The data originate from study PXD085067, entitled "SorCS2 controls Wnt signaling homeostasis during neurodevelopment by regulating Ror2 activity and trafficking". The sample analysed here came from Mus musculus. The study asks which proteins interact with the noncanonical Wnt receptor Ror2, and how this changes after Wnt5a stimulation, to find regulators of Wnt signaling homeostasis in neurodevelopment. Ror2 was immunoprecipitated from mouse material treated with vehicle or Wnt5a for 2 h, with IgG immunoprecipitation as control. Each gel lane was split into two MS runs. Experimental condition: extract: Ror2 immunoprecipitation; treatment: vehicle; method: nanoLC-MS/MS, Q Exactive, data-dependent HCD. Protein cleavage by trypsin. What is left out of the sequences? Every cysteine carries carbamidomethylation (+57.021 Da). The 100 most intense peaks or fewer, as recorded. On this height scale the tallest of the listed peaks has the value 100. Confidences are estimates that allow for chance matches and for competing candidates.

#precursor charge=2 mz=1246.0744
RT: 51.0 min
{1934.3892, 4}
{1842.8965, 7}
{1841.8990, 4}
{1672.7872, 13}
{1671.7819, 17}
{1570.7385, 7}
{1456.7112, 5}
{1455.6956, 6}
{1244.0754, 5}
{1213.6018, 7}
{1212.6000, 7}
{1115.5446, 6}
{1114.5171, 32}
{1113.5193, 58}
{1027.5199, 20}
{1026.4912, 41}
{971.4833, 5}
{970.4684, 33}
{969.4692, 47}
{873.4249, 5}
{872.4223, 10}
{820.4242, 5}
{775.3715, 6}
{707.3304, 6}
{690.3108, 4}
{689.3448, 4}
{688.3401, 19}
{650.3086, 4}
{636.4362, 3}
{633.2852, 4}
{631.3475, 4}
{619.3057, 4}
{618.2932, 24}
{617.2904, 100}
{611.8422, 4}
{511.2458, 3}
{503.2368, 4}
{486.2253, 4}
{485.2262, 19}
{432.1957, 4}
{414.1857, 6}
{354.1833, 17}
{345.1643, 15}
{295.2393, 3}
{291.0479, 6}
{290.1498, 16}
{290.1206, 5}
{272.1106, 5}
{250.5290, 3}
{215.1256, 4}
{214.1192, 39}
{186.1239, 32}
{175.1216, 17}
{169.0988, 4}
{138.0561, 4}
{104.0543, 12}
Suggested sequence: NVMSAFGLTDDQVSGPPSAPTEDR
How sure: very high
Formula: C104H163N29O40S | Theoretical neutral mass: 2490.1333 Da | Share of listed intensity explained: 87% | Bond coverage: 19 of 23 | Taxon: Mus musculus | Measured neutral mass: 2490.134 Da
Marked peaks:
* 617.29 = y5
* 1113.52 = y11
* 969.47 = y9
* 1026.49 = y10
* 214.12 = b2
* 970.47 = y9 iso1
* 1114.52 = y11 iso1
* 186.12 = a2
* 618.29 = y5 iso1
* 688.34 = y6
* 485.23 = b5-H2O
* 1671.78 = y16
* 175.12 = y1
* 290.15 = y2
* 345.16 = b3
* 1672.79 = y16 iso1
* 104.05 = immonium M
* 872.42 = y8
* 1570.74 = y15
* 1212.60 = y12
* 1842.90 = y18 iso1
* 1213.60 = y12 iso1
* 707.33 = b7
* 775.37 = y7
* 414.19 = b4-H2O
* 1455.70 = y14
* 290.12 = int. MSA
* 820.42 = b8
* 272.11 = int. MSA-H2O
* 873.42 = y8 iso1
* 1456.71 = y14 iso1
* 1841.90 = y18
* 169.10 = int. AP
* 503.24 = b5
* 633.29 = b6-NH3
* 690.31 = b7-NH3
* 432.20 = b4
* 650.31 = b6
* 689.34 = y6 iso1
* 486.23 = b5-H2O iso1